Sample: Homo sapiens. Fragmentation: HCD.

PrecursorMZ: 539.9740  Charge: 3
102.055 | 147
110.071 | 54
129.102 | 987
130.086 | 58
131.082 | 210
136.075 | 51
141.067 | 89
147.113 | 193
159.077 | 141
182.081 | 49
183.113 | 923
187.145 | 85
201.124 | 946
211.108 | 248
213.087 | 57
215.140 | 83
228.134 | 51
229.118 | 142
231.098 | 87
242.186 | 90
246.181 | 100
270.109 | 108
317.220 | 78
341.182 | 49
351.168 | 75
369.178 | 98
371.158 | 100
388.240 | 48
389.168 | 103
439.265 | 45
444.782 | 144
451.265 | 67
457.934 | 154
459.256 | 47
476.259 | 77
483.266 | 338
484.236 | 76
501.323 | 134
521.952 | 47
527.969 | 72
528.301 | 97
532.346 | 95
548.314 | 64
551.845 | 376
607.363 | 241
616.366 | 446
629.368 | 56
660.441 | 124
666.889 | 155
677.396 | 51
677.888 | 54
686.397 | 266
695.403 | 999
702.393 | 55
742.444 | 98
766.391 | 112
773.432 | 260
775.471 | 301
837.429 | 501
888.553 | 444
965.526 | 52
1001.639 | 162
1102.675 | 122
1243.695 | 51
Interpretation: EVGTETIIDKSKAVK [99%]
PTMs: none; Monoisotopic mass: 1616.8985 Da; Cleavages seen: 12 of 14
Ion assignments: 102.055 -> a1; 129.102 -> y1-H2O; 130.086 -> y1-NH3; 131.082 -> int GT-CO; 141.067 -> int GT-H2O; 147.113 -> y1; 159.077 -> int GT; 187.145 -> int TI-CO; 201.124 -> a2; 211.108 -> b2-H2O; 213.087 -> int TE-H2O; 215.140 -> int TI; 229.118 -> b2; 231.098 -> int TE; 246.181 -> y2; 317.220 -> y3; 369.178 -> b4-H2O; 388.240 -> y7²⁺; 389.168 -> int GTET; 444.782 -> y8²⁺; 459.256 -> int DKSK; 501.323 -> y9²⁺; 532.346 -> y5; 551.845 -> y10²⁺; 607.363 -> y11-H2O²⁺; 616.366 -> y11²⁺; 660.441 -> y6; 666.889 -> y12²⁺; 686.397 -> y13-H2O²⁺; 695.403 -> y13²⁺; 775.471 -> y7; 888.553 -> y8; 1001.639 -> y9; 1102.675 -> y10